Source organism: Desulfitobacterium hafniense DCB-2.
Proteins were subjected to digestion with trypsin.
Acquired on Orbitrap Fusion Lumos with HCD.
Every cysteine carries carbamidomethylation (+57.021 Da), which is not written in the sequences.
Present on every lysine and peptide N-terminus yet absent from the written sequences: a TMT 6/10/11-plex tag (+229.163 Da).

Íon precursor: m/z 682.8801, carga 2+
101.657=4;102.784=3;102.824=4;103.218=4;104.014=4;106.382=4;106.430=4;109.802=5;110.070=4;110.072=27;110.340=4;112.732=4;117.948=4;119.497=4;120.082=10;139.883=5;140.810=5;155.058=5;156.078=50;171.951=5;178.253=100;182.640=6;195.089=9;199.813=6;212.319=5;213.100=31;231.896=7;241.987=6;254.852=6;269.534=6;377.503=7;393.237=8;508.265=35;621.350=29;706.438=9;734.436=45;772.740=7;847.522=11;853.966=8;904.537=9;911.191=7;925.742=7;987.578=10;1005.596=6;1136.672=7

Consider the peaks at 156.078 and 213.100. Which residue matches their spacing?
It works out to 57.022, which fits glycine (G) (residue mass 57.021).

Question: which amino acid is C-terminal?
It is histidine (H).

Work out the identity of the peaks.
156.08 -> y(1), 734.44 -> b(4), 508.27 -> b(2), 213.10 -> y(2), 621.35 -> b(3), 110.07 -> Imm-H, 847.52 -> b(5), 120.08 -> Imm-F, 987.58 -> b(7)-H2O, 904.54 -> b(6), 195.09 -> y(2)-H2O, 706.44 -> a(4), 393.24 -> b(1), 1005.60 -> b(7)

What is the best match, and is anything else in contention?
YDLLIGTFGH
Match probability: 99%
Other possibilities: none

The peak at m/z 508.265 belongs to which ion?
The peak at m/z 508.265 is assigned to b(2), which represents the first 2 residues (YD), charge 1+.

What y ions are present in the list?
y1 and y2.

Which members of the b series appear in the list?
b1, b2, b3, b4, b5, b6 and b7.